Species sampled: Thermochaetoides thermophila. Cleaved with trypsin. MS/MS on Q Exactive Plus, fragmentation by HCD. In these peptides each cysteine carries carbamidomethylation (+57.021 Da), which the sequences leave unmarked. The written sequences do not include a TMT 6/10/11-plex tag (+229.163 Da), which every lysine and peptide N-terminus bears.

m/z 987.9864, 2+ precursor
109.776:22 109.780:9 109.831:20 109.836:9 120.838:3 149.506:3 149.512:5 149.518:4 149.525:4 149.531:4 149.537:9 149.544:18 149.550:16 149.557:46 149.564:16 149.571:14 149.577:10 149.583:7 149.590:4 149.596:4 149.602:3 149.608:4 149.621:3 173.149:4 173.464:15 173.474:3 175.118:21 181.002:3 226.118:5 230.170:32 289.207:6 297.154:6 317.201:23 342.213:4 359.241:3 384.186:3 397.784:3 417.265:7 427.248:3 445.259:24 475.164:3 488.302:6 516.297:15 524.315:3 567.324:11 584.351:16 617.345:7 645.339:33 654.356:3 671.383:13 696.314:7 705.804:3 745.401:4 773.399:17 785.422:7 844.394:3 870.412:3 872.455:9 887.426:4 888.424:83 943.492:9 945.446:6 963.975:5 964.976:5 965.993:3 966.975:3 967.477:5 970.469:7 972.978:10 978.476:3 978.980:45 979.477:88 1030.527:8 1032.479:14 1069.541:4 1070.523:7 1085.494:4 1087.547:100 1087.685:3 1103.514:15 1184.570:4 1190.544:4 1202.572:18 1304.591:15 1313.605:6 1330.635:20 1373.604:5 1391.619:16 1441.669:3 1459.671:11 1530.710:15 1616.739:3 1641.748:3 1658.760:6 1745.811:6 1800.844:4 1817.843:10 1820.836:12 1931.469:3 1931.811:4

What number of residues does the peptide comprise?
17 residues in total.

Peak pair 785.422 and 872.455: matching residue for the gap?
The spacing of 87.033 matches serine (S), whose residue mass is 87.032.

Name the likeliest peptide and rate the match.
SQAEQDGSASNSPQALR
Confidence: 0.99

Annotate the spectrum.
1087.55 y11, 979.48 precursor-NH3++, 888.42 b6, 978.98 precursor-H2O++, 645.34 b4, 230.17 tag ion, 445.26 b2, 317.20 b1, 175.12 y1, 1330.64 y13, 1202.57 y12, 773.40 b5, 1391.62 b12, 584.35 y5, 516.30 b3, 1103.51 b9, 1304.59 b11, 1530.71 y15, 1032.48 b8, 671.38 y6, 1459.67 y14, 567.32 y5-NH3, 943.49 y9, 872.46 y8, 1030.53 y10, 417.27 a2, 785.42 y7, 1070.52 y11-NH3, 617.35 a4, 945.45 b7, 1658.76 y16, 488.30 a3, 289.21 a1, 1313.61 y13-NH3, 297.15 PQA internal, 226.12 PQ internal, 1373.60 b12-H2O, 745.40 a5, 1190.54 b10, 1085.49 b9-H2O, 1800.84 b16, 342.21 y3-NH3, 1069.54 y11-H2O, 1184.57 y12-H2O, 1616.74 b14, 1641.75 y16-NH3, 1441.67 y14-H2O, 427.25 b2-H2O, 359.24 y3, 384.19 SPQA internal, 870.41 b6-H2O, 654.36 y6-NH3

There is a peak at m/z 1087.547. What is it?
m/z: 1087.547 | Ion: y11 | Description: the last 11 residues (GSASNSPQALR), charge 1+

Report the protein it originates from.
Exocyst complex component Sec8 (CTHT_0061930, G0SE01, Chaetomium thermophilum), residues 724 to 740.

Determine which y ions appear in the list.
y1, y3, y5, y6, y7, y8, y9, y10, y11, y12, y13, y14, y15 and y16.